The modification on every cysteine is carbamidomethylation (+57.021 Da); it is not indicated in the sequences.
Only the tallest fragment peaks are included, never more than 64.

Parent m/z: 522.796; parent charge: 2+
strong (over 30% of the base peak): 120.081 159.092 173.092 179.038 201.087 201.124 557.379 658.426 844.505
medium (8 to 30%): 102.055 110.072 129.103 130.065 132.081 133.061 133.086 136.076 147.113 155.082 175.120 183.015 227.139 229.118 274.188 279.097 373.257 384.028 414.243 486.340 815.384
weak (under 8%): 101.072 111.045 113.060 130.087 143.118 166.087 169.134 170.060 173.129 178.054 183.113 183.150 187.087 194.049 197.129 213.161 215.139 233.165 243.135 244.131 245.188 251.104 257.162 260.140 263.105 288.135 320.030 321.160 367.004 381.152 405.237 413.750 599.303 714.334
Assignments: 175.120: y1 +R, 274.188: y2 +V, 373.257: y3 +V, 486.340: y4 +L, 557.379: y5 +A, 658.426: y6 +T, 844.505: y7 +W, 201.087: b2 +AE, 257.162: y2-NH3, 413.750: y7-H2O++, 414.243: y7-NH3++, 173.092: a2, 213.161: int LV, 260.140: int WT-CO, 288.135: int WT, 102.055: imm(E), 159.092: imm(W)
First choice: AEWTALVVR
Confidence: 99%
Modified residues: none
Formula: C48H77N13O13
Calculated mass: 1043.5764 Da
Observed mass: 1043.577 Da
Order not shown by the fragments: A1-E2

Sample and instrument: Protease used: trypsin. Fragment spectra were generated by HCD and measured on Q Exactive.